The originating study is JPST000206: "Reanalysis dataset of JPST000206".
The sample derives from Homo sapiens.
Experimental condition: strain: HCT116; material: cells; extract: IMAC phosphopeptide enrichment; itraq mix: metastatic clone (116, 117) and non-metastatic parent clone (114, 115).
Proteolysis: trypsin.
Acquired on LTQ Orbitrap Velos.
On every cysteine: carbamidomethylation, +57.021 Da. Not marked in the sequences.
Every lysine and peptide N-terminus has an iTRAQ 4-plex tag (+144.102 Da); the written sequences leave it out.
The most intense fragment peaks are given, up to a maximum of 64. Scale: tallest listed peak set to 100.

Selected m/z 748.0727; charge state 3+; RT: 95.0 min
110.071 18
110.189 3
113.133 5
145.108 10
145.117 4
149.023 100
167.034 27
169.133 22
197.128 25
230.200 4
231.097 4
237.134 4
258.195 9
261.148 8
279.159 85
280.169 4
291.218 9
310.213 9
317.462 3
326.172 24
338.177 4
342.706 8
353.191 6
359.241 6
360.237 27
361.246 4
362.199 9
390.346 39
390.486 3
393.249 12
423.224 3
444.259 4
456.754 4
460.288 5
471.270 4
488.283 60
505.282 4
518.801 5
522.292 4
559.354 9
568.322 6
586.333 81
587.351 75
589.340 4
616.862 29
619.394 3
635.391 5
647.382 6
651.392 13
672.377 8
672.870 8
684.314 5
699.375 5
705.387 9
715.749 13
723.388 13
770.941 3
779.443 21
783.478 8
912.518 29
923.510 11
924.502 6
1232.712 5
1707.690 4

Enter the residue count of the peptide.
It contains 17 residues.

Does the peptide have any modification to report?
Yes (phosphorylation on S16).

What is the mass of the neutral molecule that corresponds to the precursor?
That works out to 2241.196 Da: (m/z − 1.00728) × 3.

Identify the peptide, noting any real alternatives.
LTEVPVEPVLTVHPES[+79.9663]K
Posterior probability: 99%

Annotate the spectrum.
- 110.071: immonium H
- 145.108: cleaved tag
- 169.133: int VP-CO
- 197.128: int VP
- 230.200: a1
- 231.097: int TE
- 237.134: int VH
- 258.195: b1
- 291.218: y1
- 310.213: int PVL
- 326.172: int EVP
- 359.241: b2
- 360.237: y2-H3PO4
- 361.246: y2-H3PO4 isotope
- 362.199: y5-H3PO4++
- 423.224: int PVEP
- 460.288: a3
- 488.283: b3
- 518.801: y8-H3PO4++
- 522.292: int PVEPV
- 559.354: a4
- 568.322: y9-H3PO4++
- 586.333: y4-H3PO4
- 587.351: b4
- 616.862: y10-H3PO4++
- 647.382: int PVLTVH
- 684.314: y4
- 723.388: y5-H3PO4
- 770.941: b13-H2O++
- 779.443: y13-H3PO4++
- 783.478: b6
- 912.518: b7
- 923.510: y7-H3PO4
- 924.502: y7-H3PO4 isotope
- 1232.712: y10-H3PO4

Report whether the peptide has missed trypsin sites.
None were missed.

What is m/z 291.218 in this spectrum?
m/z 291.218: y1, the last residue (K), charge 1+.